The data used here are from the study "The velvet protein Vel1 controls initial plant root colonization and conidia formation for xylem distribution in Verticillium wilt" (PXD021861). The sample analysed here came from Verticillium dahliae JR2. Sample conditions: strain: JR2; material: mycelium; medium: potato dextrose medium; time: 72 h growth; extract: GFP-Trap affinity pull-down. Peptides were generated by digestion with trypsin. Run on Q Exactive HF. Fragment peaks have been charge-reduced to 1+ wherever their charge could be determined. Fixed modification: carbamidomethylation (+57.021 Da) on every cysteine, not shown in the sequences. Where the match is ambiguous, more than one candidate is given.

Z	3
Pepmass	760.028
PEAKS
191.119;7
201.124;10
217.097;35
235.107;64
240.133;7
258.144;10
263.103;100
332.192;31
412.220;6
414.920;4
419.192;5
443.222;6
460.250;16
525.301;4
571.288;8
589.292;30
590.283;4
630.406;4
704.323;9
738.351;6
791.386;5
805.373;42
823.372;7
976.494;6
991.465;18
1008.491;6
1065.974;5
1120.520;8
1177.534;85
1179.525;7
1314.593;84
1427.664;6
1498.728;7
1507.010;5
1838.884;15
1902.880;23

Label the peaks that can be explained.
332.19 -> y3+ +GQK | 460.25 -> y4+ +Q | 589.29 -> y5+ +E | 704.32 -> y6+ +D | 805.37 -> y7+ +T | 991.47 -> y9+ +SV | 1120.52 -> y10+ +E | 1177.53 -> y11+ +G | 1314.59 -> y12+ +H | 1427.66 -> y13+ +L | 1498.73 -> y14+ +A | 823.37 -> y15++ +M[Oxidation] | 1902.88 -> y18+ +GSL | 1008.49 -> y19++ +L | 263.10 -> b2+ +FD | 258.14 -> y2-NH3+ | 443.22 -> y4-NH3+ | 571.29 -> y5-H2O+ | 1838.88 -> y18-CH4SO+ | 976.49 -> y19-CH4SO++ | 235.11 -> a2+ | 201.12 -> int SL

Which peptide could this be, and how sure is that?
FDLGSLM[Oxidation]ALHGESVTDEQGQK (very high, 99%)

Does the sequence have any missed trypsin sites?
No site was missed.

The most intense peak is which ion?
The peak at m/z 263.103 belongs to b2+, i.e. the first 2 residues (FD), charge 1+.

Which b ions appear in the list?
b2.